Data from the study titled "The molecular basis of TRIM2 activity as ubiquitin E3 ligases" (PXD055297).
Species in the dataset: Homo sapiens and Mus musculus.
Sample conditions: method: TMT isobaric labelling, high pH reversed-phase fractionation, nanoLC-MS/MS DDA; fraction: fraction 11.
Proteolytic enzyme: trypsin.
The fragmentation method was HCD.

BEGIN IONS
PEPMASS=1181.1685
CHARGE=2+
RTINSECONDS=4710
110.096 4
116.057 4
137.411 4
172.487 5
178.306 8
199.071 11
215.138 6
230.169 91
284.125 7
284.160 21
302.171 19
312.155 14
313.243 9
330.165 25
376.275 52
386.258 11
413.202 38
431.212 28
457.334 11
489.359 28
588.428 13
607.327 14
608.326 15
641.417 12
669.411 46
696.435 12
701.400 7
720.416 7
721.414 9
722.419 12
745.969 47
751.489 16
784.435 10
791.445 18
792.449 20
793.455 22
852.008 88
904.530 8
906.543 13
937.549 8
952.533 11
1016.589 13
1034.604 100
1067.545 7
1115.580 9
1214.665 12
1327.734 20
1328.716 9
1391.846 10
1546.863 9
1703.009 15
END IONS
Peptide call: [+42.0106]-SSITIDPDVK[+229.1629]PGEYVIK[+229.1629] (confidence 0.99)
Elemental formula: C102[13C]8H179N21[15N]2O33; Monoisotopic mass: 2360.3245 Da; Precursor error: -0.9 ppm; Share of listed intensity explained: 70%; Protein match: FRY like transcription coactivator (Fryl, F8VQ05); Protein's organism: Mus musculus; Measured neutral mass: 2360.322 Da; Residues whose order the peaks leave open: S1-I3, I5-D6, P7-D8, G12-E13
Peak assignments: 376.275 (y(1)), 489.359 (y(2)), 588.428 (y(3)), 751.489 (y(4)), 937.549 (y(6)), 1034.604 (y(7)), 696.435 (y(8)²⁺), 745.969 (y(9)²⁺), 1703.009 (y(11)), 852.008 (y(11)²⁺), 1016.589 (y(14)²⁺), 330.165 (b(3)), 431.212 (b(4)), 1327.734 (b(10)), 199.071 (b(2)-H2O), 312.155 (b(3)-H2O), 413.202 (b(4)-H2O), 302.171 (a(3)), 215.138 (IT internal), 284.125 (PGE internal), 457.334 (VK[+229.1629] internal), 669.411 (PDVK[+229.1629] internal), 230.169 (tag ion)